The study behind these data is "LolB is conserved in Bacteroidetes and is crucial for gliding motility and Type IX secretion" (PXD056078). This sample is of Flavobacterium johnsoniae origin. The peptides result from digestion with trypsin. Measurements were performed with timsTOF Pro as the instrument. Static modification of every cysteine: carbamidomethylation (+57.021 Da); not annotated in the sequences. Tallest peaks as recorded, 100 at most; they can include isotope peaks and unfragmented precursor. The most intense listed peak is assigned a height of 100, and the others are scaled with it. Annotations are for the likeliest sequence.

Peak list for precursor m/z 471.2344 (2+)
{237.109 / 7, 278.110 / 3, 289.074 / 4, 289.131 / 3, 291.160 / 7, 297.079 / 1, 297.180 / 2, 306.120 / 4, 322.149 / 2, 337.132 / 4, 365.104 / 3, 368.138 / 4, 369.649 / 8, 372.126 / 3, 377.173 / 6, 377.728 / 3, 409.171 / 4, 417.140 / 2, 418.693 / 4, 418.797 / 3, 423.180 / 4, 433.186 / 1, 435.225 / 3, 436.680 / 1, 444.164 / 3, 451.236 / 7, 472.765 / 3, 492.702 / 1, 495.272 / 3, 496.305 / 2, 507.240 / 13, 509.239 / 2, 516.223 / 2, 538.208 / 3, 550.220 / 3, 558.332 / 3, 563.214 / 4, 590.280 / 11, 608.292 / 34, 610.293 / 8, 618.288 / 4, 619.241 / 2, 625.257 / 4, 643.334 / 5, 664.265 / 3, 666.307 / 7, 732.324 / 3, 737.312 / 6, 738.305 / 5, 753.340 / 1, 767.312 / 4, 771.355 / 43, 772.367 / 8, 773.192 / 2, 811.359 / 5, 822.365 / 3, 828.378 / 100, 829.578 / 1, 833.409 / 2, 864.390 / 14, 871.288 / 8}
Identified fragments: 377.173 [y7-H2O++]; 409.171 [GYTS internal]; 435.225 [b4]; 507.240 [y5]; 590.280 [y6-H2O]; 608.292 [y6]; 753.340 [y7-H2O]; 771.355 [y7]; 811.359 [y8-NH3]; 828.378 [y8]
Top candidate: IGYTSESGK 99%
Formula: C40H64N10O16
Share of listed intensity explained: 53%
Cleavages seen: 4 of 8
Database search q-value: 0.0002
Protein match: Beta-barrel porin-2, OmpL-like. bbp2 (Fjoh_1972, A5FIH3)
Position in protein: 161-169
Observed mass: 940.454 Da